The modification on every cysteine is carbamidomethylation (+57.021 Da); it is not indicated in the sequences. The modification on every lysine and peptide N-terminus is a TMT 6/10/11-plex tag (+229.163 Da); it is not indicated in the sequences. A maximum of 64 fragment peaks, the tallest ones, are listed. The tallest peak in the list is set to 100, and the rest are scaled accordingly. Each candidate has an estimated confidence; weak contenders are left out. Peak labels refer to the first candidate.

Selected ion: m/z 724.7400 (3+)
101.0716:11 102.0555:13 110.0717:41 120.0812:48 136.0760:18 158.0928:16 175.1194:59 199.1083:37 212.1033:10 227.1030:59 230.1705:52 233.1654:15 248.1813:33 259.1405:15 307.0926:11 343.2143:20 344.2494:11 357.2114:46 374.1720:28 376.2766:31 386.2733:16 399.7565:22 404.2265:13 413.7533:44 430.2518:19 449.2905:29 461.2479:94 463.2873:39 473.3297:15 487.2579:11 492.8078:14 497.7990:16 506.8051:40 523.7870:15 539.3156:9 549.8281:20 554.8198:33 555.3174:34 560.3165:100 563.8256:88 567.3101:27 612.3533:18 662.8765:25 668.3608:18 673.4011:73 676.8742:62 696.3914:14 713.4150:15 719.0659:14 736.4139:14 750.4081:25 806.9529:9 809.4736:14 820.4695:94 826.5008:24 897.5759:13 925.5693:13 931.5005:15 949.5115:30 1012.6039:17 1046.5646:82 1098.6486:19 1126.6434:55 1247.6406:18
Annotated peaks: immonium E (102.06), immonium F (120.08), y1-NH3 (158.09), y1 (175.12), internal PT (199.11), internal NP (212.10), internal PE (227.10), whole tag (230.17), y2-NH3 (259.14), b4^2 (357.21), internal PEF (374.17), b1 (386.27), y4 (404.23), b5^2 (413.75), y5 (461.25), b6^2 (463.29), internal PEFI (487.26), b7-H2O^2 (497.80), b7^2 (506.81), y10^2 (523.79), b8-H2O^2 (554.82), b8-NH3^2 (555.32), y6 (560.32), b8^2 (563.83), b9^2 (612.35), b10-NH3^2 (668.36), y7 (673.40), b10^2 (676.87), b4-NH3 (696.39), b4 (713.42), prec-NH3^3 (719.07), b11^2 (750.41), b12^2 (806.95), b5-NH3 (809.47), y8 (820.47), b5 (826.50), a6 (897.58), b6 (925.57), y9-H2O (931.50), y9 (949.51), b7 (1012.60), y10 (1046.56), a8 (1098.65), b8 (1126.64), y12 (1247.64)
Peptide call: RPTELVSNPEFIVGGATR
Confidence in the match: 0.99
Also possible: none
Precursor error: +3.7 ppm
Intensity explained: 80%
Species: Oreochromis niloticus
Measured neutral mass: 2171.198 Da

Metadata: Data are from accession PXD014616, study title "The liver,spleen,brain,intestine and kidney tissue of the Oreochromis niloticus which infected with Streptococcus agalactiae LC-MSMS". Sample from Oreochromis niloticus niloticus. Protease for the digest: trypsin. Data were collected with HCD fragmentation on Q Exactive.